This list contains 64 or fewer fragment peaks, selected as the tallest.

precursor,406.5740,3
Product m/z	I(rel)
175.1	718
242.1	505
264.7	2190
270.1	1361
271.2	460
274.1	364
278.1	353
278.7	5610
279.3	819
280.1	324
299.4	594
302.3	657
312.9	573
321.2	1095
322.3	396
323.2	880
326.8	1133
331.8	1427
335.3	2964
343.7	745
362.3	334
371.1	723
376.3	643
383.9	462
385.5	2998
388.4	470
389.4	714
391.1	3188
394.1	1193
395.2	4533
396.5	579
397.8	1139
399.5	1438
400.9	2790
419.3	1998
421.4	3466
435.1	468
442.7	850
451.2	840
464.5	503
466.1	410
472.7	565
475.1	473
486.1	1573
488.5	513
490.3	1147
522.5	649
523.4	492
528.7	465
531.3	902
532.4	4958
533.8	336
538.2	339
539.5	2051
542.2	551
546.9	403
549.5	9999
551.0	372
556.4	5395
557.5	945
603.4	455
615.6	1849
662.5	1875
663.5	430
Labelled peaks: 175.1 = y(1) +R, 421.4 = y(3) +FV, 549.5 = y(4) +Q, 662.5 = y(5) +L, 331.8 = y(5)^2, 419.3 = b(1) +(+304.21)-N, 556.4 = b(2) +H, 278.7 = b(2)^2, 335.3 = b(3)^2 +L, 399.5 = b(4)^2 +Q, 557.5 = b(2)+i, 663.5 = y(5)+i
Proposed sequence: (+304.21)-NHLQFVR
Match confidence: very high, 99%
Formula: C49[13C]7H89N15[15N]2O13
Intensity explained: 40%
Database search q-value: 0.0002
Source protein: Lengsin (Lgsn, Q8CIX8)

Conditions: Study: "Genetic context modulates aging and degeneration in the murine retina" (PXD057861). Sample source (organism): Mus musculus. Sample conditions: material: retina; mixed conditions: nine mouse strains at 4, 12 and 18 months, both sexes, plus pooled carrier channel. Digestion of the proteins employed trypsin. Which instrument and fragmentation? Orbitrap Eclipse and CID. Low-resolution MS/MS; allow 0.5 m/z on fragment masses.